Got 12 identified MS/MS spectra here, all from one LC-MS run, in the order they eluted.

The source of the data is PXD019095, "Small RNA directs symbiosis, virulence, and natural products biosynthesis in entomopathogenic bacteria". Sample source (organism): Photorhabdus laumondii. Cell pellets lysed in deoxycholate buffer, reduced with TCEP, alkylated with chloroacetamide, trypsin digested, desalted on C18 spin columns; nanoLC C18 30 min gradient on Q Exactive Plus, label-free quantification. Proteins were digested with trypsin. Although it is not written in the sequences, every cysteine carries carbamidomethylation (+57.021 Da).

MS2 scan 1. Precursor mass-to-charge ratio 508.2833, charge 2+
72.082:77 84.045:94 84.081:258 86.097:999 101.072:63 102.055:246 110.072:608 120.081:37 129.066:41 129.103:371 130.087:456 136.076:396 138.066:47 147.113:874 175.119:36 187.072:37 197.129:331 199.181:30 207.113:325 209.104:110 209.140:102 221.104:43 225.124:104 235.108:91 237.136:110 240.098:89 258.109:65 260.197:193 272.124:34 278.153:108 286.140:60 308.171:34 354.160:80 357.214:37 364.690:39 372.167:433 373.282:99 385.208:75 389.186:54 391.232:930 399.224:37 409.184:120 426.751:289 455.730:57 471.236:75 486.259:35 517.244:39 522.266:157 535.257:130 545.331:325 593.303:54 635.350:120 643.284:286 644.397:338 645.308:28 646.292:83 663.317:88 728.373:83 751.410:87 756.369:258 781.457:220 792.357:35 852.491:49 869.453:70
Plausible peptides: {"YAHVGDIIK": "99%"}
Chemical formula: C47H74N12O13; Mass error: +2.2 ppm; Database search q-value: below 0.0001
Assigned peaks: 147.113: y1, 260.197: y2, 373.282: y3, 545.331: y5, 644.397: y6, 781.457: y7, 391.232: y7++, 852.491: y8, 426.751: y8++, 235.108: b2, 372.167: b3, 471.236: b4, 643.284: b6, 756.369: b7, 869.453: b8, 129.103: y1-H2O, 130.087: y1-NH3, 354.160: b3-H2O, 207.113: a2, 728.373: a7, 209.104: int(AH), 209.140: int(HV-CO), 237.136: int(HV), 272.124: int(VGD), 286.140: int(GDI), 308.171: int(AHV), 385.208: int(VGDI), 399.224: int(GDII), 409.184: int(HVGD), 72.082: immonium V, 84.081: immonium K-NH3, 86.097: immonium L/I, 110.072: immonium H, 136.076: immonium Y

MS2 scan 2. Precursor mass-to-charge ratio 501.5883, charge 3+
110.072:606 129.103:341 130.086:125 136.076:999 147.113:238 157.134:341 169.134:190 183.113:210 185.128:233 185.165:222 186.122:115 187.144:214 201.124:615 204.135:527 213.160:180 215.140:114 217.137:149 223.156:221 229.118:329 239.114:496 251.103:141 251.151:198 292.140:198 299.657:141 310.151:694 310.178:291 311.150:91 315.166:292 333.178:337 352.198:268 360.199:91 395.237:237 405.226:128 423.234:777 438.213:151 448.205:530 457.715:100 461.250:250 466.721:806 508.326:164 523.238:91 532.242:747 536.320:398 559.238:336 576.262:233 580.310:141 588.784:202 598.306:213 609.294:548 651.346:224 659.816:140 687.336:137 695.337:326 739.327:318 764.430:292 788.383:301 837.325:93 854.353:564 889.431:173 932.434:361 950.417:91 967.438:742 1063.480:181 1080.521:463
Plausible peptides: {"IATHIIDYQDEGK": "99%"}
Chemical formula: C66H103N17O23; Mass error: +1.2 ppm; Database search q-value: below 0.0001
Assigned peaks: 147.113: y1, 204.135: y2, 333.178: y3, 448.205: y4, 576.262: y5, 739.327: y6, 854.353: y7, 967.438: y8, 1080.521: y9, 609.294: y10++, 659.816: y11++, 695.337: y12++, 185.128: b2, 423.234: b4, 536.320: b5, 764.430: b7, 129.103: y1-H2O, 130.086: y1-NH3, 186.122: y2-H2O, 315.166: y3-H2O, 559.238: y5-NH3, 837.325: y7-NH3, 950.417: y8-NH3, 405.226: b4-H2O, 157.134: a2, 395.237: a4, 508.326: a5, 201.124: int(ID-CO), 223.156: int(HI-CO), 229.118: int(ID), 239.114: int(TH), 251.151: int(HI), 292.140: int(ATH-H2O), 310.151: int(ATH), 352.198: int(THI), 110.072: immonium H, 136.076: immonium Y, 311.150: int(ATH) isotope

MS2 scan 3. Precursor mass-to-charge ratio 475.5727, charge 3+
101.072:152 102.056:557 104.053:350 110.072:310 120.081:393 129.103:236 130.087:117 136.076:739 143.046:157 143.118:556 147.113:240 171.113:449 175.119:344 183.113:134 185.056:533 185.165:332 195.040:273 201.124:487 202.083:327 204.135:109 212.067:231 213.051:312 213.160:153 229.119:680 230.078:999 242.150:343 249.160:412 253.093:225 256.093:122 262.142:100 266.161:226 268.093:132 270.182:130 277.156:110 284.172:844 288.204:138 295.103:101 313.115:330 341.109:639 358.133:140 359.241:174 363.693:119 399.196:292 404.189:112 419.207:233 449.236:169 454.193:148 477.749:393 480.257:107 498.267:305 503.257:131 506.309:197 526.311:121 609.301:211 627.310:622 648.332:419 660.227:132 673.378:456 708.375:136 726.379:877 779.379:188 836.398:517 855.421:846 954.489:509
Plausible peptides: {"DNAGIVEVEVDHK": "99%"}
Chemical formula: C60H97N17O23; Mass error: +1.4 ppm; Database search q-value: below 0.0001
Assigned peaks: 147.113: y1, 284.172: y2, 399.196: y3, 498.267: y4, 627.310: y5, 726.379: y6, 363.693: y6++, 855.421: y7, 954.489: y8, 477.749: y8++, 230.078: b2, 358.133: b4, 129.103: y1-H2O, 130.087: y1-NH3, 266.161: y2-H2O, 480.257: y4-H2O, 609.301: y5-H2O, 708.375: y6-H2O, 419.207: y7-H2O++, 212.067: b2-H2O, 213.051: b2-NH3, 341.109: b4-NH3, 454.193: b5-NH3, 202.083: a2, 143.118: int(GI-CO), 171.113: int(GI), 185.165: int(IV-CO), 201.124: int(VE-CO), 213.160: int(IV), 229.119: int(VE), 242.150: int(AGI), 253.093: int(DH), 270.182: int(GIV), 102.056: immonium E, 110.072: immonium H

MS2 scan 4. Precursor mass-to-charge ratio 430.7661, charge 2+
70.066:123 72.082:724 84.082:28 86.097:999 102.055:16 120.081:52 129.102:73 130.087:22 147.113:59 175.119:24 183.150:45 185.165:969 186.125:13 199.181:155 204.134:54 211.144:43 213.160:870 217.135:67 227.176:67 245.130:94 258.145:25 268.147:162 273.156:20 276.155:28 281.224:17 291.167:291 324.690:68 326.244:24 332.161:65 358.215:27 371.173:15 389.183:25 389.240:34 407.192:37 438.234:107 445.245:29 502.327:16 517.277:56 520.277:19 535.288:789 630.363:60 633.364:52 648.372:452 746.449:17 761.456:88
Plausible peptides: {"VLLPFSGK": "99%"}
Chemical formula: C42H69N9O10; Mass error: +1.1 ppm; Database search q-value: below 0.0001
Assigned peaks: 147.113: y1, 204.134: y2, 291.167: y3, 438.234: y4, 535.288: y5, 268.147: y5++, 648.372: y6, 324.690: y6++, 761.456: y7, 213.160: b2, 326.244: b3, 129.102: y1-H2O, 130.087: y1-NH3, 186.125: y2-H2O, 273.156: y3-H2O, 517.277: y5-H2O, 630.363: y6-H2O, 185.165: a2, 183.150: int(LP-CO), 199.181: int(LL-CO), 211.144: int(LP), 217.135: int(PF-CO), 227.176: int(LL), 245.130: int(PF), 332.161: int(PFS), 358.215: int(LPF), 389.183: int(PFSG), 445.245: int(LPFS), 70.066: immonium P, 72.082: immonium V, 84.082: immonium K-NH3, 86.097: immonium L/I, 120.081: immonium F

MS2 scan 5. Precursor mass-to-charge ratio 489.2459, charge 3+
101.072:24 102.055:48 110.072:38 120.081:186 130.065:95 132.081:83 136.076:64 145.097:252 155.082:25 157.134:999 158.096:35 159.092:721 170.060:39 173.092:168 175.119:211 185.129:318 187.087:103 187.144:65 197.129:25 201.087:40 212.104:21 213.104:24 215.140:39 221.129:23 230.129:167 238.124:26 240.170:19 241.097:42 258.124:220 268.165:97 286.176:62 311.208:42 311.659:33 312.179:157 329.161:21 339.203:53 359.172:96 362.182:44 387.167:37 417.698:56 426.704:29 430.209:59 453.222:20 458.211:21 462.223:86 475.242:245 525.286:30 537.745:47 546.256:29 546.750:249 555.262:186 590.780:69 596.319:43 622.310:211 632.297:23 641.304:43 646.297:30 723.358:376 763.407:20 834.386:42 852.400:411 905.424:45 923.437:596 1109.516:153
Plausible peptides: {"ALTAWAETFYHR": "99%"}
Chemical formula: C69H96N18O18; Mass error: +0.6 ppm; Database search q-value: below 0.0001
Assigned peaks: 175.119: y1, 312.179: y2, 475.242: y3, 238.124: y3++, 622.310: y4, 311.659: y4++, 723.358: y5, 362.182: y5++, 852.400: y6, 426.704: y6++, 923.437: y7, 462.223: y7++, 1109.516: y8, 555.262: y8++, 590.780: y9++, 641.304: y10++, 185.129: b2, 286.176: b3, 458.211: y3-NH3, 834.386: y6-H2O, 417.698: y6-H2O++, 905.424: y7-H2O, 453.222: y7-H2O++, 546.256: y8-H2O++, 546.750: y8-NH3++, 632.297: y10-H2O++, 268.165: b3-H2O, 339.203: b4-H2O, 525.286: b5-H2O, 596.319: b6-H2O, 157.134: a2, 145.097: int(TA-CO), 155.082: int(TA-H2O), 173.092: int(TA), 187.144: int(LT-CO), 197.129: int(LT-H2O), 201.087: int(AE), 215.140: int(LT), 230.129: int(AW-CO), 258.124: int(AW), 329.161: int(AWA), 359.172: int(TAW), 387.167: int(WAE), 430.209: int(TAWA), 102.055: immonium E, 110.072: immonium H, 120.081: immonium F, 136.076: immonium Y, 159.092: immonium W

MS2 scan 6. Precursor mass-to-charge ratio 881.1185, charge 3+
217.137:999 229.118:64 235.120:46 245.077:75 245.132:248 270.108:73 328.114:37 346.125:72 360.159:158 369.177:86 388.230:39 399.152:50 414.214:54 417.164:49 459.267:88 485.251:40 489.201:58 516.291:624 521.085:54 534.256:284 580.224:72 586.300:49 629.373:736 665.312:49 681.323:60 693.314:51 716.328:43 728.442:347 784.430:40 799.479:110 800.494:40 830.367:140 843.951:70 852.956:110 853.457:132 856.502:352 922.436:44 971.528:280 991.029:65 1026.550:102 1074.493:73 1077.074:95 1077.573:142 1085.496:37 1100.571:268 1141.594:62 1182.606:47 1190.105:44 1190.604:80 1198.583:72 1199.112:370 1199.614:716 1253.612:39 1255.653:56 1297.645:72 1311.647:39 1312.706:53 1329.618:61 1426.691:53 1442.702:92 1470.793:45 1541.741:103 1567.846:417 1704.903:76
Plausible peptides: {"MIDETAYIHPSAIVEDGAVIGANVR": "99%"}
Chemical formula: C115H185N31O38S; Mass error: +4.5 ppm; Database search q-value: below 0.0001
Assigned peaks: 388.230: y3, 459.267: y4, 516.291: y5, 629.373: y6, 728.442: y7, 799.479: y8, 856.502: y9, 971.528: y10, 1100.571: y11, 1470.793: y15, 1567.846: y16, 784.430: y16++, 1704.903: y17, 852.956: y17++, 991.029: y19++, 1026.550: y20++, 1077.074: y21++, 1141.594: y22++, 1199.112: y23++, 1255.653: y24++, 245.132: b2, 360.159: b3, 489.201: b4, 1074.493: b9, 1329.618: b12, 665.312: b12++, 1442.702: b13, 1182.606: y12-NH3, 843.951: y17-H2O++, 1190.105: y23-H2O++, 1190.604: y23-NH3++, 217.137: a2, 229.118: int(ID), 235.120: int(HP), 245.077: int(DE), 328.114: int(DET-H2O), 346.125: int(DET), 414.214: int(YIH), 417.164: int(DETA), 485.251: int(AYIH), 800.494: y8 isotope, 853.457: y17++ isotope, 1077.573: y21++ isotope, 1199.614: y23++ isotope

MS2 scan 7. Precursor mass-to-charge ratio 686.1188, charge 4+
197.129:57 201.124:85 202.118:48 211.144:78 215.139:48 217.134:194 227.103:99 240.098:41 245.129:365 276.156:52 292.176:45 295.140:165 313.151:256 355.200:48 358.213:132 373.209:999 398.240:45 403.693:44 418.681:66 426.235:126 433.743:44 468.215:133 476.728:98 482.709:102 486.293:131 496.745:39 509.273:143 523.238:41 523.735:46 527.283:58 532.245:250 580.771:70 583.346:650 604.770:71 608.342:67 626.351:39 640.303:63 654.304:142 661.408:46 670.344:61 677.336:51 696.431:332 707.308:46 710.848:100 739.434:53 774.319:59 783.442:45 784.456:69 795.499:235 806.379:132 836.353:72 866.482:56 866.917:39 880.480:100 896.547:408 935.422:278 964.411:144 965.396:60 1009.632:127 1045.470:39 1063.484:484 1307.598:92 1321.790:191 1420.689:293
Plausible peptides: {"VPAHTGNEEQPFIPSQITVLPIPEK": "99%"}
Chemical formula: C125H197N31O38; Mass error: +0.9 ppm; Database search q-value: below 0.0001
Assigned peaks: 276.156: y2, 373.209: y3, 486.293: y4, 583.346: y5, 292.176: y5++, 696.431: y6, 795.499: y7, 896.547: y8, 1009.632: y9, 197.129: b2, 677.336: b7, 806.379: b8, 403.693: b8++, 935.422: b9, 468.215: b9++, 1063.484: b10, 532.245: b10++, 580.771: b11++, 1307.598: b12, 654.304: b12++, 1420.689: b13, 710.848: b13++, 866.917: b16++, 355.200: y3-H2O, 1045.470: b10-H2O, 523.238: b10-H2O++, 523.735: b10-NH3++, 201.124: int(TV), 211.144: int(IP), 215.139: int(IT), 217.134: int(PF-CO), 227.103: int(PE), 245.129: int(PF), 295.140: int(PSQ-H2O), 313.151: int(PSQ), 358.213: int(PFI), 426.235: int(IPSQ), 527.283: int(PSQIT), 626.351: int(PSQITV)

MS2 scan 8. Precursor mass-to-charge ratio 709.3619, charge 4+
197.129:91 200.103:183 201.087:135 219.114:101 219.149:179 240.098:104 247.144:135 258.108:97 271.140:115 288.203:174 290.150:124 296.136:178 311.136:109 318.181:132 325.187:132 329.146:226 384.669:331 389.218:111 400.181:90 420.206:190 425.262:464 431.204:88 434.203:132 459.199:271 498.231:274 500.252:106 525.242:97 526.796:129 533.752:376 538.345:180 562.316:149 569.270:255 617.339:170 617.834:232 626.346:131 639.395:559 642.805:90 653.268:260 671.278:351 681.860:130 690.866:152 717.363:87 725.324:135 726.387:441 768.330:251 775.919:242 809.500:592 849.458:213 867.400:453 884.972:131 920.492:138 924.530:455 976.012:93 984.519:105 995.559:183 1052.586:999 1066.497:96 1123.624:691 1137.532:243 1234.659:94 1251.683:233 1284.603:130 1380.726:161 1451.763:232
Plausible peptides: {"GTHYPDPVQAAFVAEQAGADGITIHLR": "99%"}
Chemical formula: C126H192N36O39; Mass error: +1.3 ppm; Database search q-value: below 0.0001
Assigned peaks: 288.203: y2, 425.262: y3, 538.345: y4, 639.395: y5, 809.500: y7, 924.530: y8, 995.559: y9, 1052.586: y10, 526.796: y10++, 1123.624: y11, 562.316: y11++, 1251.683: y12, 626.346: y12++, 1380.726: y13, 690.866: y13++, 1451.763: y14, 726.387: y14++, 775.919: y15++, 849.458: y16++, 884.972: y17++, 920.492: y18++, 984.519: y19++, 296.136: b3, 459.199: b4, 671.278: b6, 768.330: b7, 384.669: b7++, 867.400: b8, 434.203: b8++, 498.231: b9++, 1066.497: b10, 533.752: b10++, 1137.532: b11, 569.270: b11++, 1284.603: b12, 642.805: b12++, 1234.659: y12-NH3, 617.339: y12-H2O++, 617.834: y12-NH3++, 681.860: y13-H2O++, 976.012: y19-NH3++, 653.268: b6-H2O, 525.242: b10-NH3++, 431.204: a4, 197.129: int(PV), 200.103: int(QA), 201.087: int(AE), 219.114: int(AF), 219.149: int(FV-CO), 240.098: int(EQ-H2O), 247.144: int(FV), 258.108: int(EQ), 271.140: int(QAA), 290.150: int(AAF), 311.136: int(AEQ-H2O), 318.181: int(AFV), 325.187: int(PVQ), 329.146: int(AEQ), 389.218: int(AAFV), 400.181: int(AEQA)

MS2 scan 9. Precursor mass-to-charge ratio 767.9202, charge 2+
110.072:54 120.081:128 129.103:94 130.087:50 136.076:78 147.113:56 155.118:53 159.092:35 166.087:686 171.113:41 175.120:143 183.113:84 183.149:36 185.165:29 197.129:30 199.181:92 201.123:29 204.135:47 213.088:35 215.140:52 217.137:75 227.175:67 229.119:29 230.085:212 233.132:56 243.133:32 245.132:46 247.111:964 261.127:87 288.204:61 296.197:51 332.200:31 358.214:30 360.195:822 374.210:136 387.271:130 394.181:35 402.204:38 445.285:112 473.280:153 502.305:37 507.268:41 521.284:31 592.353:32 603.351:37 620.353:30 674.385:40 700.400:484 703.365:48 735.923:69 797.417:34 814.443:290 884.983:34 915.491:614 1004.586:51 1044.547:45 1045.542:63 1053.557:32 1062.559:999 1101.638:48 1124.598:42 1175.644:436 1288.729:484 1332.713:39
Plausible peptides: {"VM[Oxidation]LLFTNPTDVLR": "99%"}
Chemical formula: C69H115N17O20S; Mass error: +2.2 ppm; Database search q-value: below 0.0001
Assigned peaks: 175.120: y1, 288.204: y2, 387.271: y3, 502.305: y4, 603.351: y5, 700.400: y6, 814.443: y7, 915.491: y8, 1062.559: y9, 1175.644: y10, 1288.729: y11, 247.111: b2, 360.195: b3, 473.280: b4, 620.353: b5, 797.417: y7-NH3, 1044.547: y9-H2O, 1045.542: y9-NH3, 183.113: b2-CH4SO, 296.197: b3-CH4SO, 332.200: a3, 445.285: a4, 592.353: a5, 735.923: prec-CH4SO++, 199.181: int(LL-CO), 227.175: int(LL), 233.132: int(M[Oxidation]L-CO), 261.127: int(M[Oxidation]L), 374.210: int(M[Oxidation]LL), 521.284: int(M[Oxidation]LLF), 120.081: immonium F

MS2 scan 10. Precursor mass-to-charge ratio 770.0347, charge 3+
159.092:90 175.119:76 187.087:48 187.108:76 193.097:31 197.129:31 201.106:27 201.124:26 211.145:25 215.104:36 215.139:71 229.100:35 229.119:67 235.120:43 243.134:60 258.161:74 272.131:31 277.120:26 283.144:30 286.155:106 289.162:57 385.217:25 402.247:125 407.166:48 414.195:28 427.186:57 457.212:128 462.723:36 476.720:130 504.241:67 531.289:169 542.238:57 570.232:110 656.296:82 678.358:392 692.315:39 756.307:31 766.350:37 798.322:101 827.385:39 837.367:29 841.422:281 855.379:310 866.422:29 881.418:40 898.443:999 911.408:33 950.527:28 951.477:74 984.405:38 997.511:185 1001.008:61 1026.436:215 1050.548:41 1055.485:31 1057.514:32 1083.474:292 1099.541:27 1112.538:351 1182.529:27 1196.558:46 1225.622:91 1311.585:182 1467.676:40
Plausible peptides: {"VWPHGDYPMIDVGYFELNR": "99%"}
Chemical formula: C108H150N26O29S; Mass error: +1.7 ppm; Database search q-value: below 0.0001
Assigned peaks: 175.119: y1, 289.162: y2, 402.247: y3, 531.289: y4, 678.358: y5, 841.422: y6, 898.443: y7, 997.511: y8, 1112.538: y9, 1225.622: y10, 286.155: b2, 692.315: b6, 855.379: b7, 476.720: b8++, 1083.474: b9, 542.238: b9++, 1196.558: b10, 1311.585: b11, 656.296: b11++, 1467.676: b13, 385.217: y3-NH3, 881.418: y7-NH3, 837.367: b7-H2O, 258.161: a2, 827.385: a7, 1055.485: a9, 187.108: int(DV-CO), 201.106: int(PM-CO), 201.124: int(ID-CO), 215.104: int(DV), 215.139: int(EL-CO), 229.100: int(PM), 229.119: int(ID), 235.120: int(PH), 243.134: int(EL), 277.120: int(FE), 407.166: int(PHGD), 457.212: int(PMID), 504.241: int(FELN), 570.232: int(PHGDY), 159.092: immonium W

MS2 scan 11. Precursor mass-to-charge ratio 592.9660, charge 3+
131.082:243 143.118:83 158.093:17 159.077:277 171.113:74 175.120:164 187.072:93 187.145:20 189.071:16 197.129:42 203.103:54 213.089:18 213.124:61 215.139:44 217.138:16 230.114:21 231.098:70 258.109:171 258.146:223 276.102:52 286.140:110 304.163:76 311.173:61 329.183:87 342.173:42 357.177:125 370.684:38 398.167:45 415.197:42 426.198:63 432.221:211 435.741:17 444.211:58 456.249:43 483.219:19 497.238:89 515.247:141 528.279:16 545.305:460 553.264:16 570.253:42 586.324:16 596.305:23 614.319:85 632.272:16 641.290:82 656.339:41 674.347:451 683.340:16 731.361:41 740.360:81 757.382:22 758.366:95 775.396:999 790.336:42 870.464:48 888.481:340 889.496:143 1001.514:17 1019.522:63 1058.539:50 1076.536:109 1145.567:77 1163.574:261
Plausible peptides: {"SAVADAVSGMLTELQER": "99%"}
Chemical formula: C73H125N21O28S; Mass error: +2.1 ppm; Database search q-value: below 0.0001
Assigned peaks: 175.120: y1, 304.163: y2, 432.221: y3, 545.305: y4, 674.347: y5, 775.396: y6, 888.481: y7, 1019.522: y8, 1076.536: y9, 1163.574: y10, 159.077: b2, 258.146: b3, 329.183: b4, 444.211: b5, 515.247: b6, 614.319: b7, 758.366: b9, 158.093: y1-NH3, 415.197: y3-NH3, 528.279: y4-NH3, 656.339: y5-H2O, 757.382: y6-H2O, 870.464: y7-H2O, 435.741: y7-H2O++, 1001.514: y8-H2O, 1058.539: y9-H2O, 1145.567: y10-H2O, 311.173: b4-H2O, 426.198: b5-H2O, 497.238: b6-H2O, 596.305: b7-H2O, 683.340: b8-H2O, 740.360: b9-H2O, 131.082: a2, 586.324: a7, 143.118: int(AV-CO), 171.113: int(AV), 187.072: int(AD), 187.145: int(LT-CO), 189.071: int(GM), 197.129: int(LT-H2O), 203.103: int(TE-CO), 213.089: int(TE-H2O), 215.139: int(LT), 230.114: int(QE-CO), 231.098: int(TE), 258.109: int(QE), 276.102: int(SGM), 286.140: int(VAD), 357.177: int(AVAD), 889.496: y7 isotope

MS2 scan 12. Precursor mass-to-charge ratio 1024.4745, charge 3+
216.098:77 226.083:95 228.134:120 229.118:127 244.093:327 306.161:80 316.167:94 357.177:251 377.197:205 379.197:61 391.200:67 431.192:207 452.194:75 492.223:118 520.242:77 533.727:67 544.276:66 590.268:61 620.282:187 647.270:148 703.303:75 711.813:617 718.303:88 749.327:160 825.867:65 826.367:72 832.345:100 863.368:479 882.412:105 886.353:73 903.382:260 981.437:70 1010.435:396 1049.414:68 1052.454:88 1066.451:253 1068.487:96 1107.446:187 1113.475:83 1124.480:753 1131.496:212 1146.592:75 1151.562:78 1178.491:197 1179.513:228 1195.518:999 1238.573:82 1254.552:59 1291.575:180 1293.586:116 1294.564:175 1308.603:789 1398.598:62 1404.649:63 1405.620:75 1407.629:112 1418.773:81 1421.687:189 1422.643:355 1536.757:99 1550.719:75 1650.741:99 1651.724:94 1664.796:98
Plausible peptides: {"EVPAFDTDANAYLNEIIANFNEQDAMR": "99%"}
Chemical formula: C133H199N35O47S; Mass error: +1.2 ppm; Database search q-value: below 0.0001
Assigned peaks: 306.161: y2, 377.197: y3, 492.223: y4, 620.282: y5, 749.327: y6, 863.368: y7, 1010.435: y8, 1124.480: y9, 1195.518: y10, 1308.603: y11, 1421.687: y12, 1550.719: y13, 229.118: b2, 544.276: b5, 1131.496: b11, 1294.564: b12, 1650.741: b15, 1107.446: y9-NH3, 1178.491: y10-NH3, 1291.575: y11-NH3, 1404.649: y12-NH3, 379.197: b4-H2O, 216.098: int(NE-CO), 226.083: int(NE-H2O), 228.134: int(LN), 244.093: int(NE), 316.167: int(PAF), 357.177: int(LNE), 391.200: int(YLN), 431.192: int(PAFD), 520.242: int(YLNE), 647.270: int(PAFDTD), 1179.513: y10-NH3 isotope, 1651.724: b15 isotope